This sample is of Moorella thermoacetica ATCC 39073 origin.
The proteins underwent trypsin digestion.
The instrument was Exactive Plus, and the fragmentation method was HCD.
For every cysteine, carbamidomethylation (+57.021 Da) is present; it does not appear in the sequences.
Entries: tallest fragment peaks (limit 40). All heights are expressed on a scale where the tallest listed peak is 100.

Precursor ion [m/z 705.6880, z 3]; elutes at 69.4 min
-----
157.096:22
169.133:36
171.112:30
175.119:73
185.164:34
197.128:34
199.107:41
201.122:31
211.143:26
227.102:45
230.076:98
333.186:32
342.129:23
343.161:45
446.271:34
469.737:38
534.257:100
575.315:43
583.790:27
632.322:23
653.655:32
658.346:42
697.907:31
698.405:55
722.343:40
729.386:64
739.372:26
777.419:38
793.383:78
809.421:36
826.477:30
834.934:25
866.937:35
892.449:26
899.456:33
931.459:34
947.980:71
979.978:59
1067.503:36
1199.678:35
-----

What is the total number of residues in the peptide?
The peptide is 19 residues long.

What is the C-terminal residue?
Arginine, i.e. R.

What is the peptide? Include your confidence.
GVPEDLRQAQEVAM[Oxidation]EIASR, near certain, 99%

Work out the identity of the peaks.
b2 (157.10), y1 (175.12), y3 (333.19), internal-PED (342.13), y4 (446.27), y5 (575.32), y17+++ (653.66), y6-CH4SO (658.35), y6 (722.34), y7-CH4SO (729.39), internal-PEDLRQ (739.37), y14-CH4SO++ (777.42), y7 (793.38), y14++ (809.42), y15-CH4SO++ (834.93), y15++ (866.94), y8 (892.45), y16-CH4SO++ (899.46), y16++ (931.46), y17-CH4SO++ (947.98), y17++ (979.98)